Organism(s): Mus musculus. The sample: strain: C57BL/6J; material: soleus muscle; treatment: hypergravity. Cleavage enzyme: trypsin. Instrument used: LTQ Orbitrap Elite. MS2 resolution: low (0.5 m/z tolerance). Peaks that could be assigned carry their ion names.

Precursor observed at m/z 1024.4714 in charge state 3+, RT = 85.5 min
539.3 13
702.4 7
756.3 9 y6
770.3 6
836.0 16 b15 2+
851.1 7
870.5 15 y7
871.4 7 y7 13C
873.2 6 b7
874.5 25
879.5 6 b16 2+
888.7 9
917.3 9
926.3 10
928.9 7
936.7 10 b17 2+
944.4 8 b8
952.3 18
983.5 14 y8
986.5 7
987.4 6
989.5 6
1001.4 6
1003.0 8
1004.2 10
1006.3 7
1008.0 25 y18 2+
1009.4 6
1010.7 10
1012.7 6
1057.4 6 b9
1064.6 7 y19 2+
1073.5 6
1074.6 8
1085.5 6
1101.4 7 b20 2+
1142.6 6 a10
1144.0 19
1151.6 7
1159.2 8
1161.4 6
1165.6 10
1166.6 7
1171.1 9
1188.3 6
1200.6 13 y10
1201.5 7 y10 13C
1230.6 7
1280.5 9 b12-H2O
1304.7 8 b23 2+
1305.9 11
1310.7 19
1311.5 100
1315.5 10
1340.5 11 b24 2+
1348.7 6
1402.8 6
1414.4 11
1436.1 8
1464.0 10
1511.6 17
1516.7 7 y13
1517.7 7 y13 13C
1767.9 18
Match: M(ox)KEEEVE(-h2o)ALLAGQEDSNGC(cam)INYEAFVK
Conf.: 20%
Next best: M(ox)KEE(-h2o)EVEALLAGQEDSNGC(cam)INYEAFVK (20%); M(ox)KE(-h2o)EEVEALLAGQEDSNGC(cam)INYEAFVK (20%); M(ox)KEEE(-h2o)VEALLAGQEDSNGC(cam)INYEAFVK (20%)
Protein: Myosin light chain 1/3, skeletal muscle isoform (Myl1, P05977)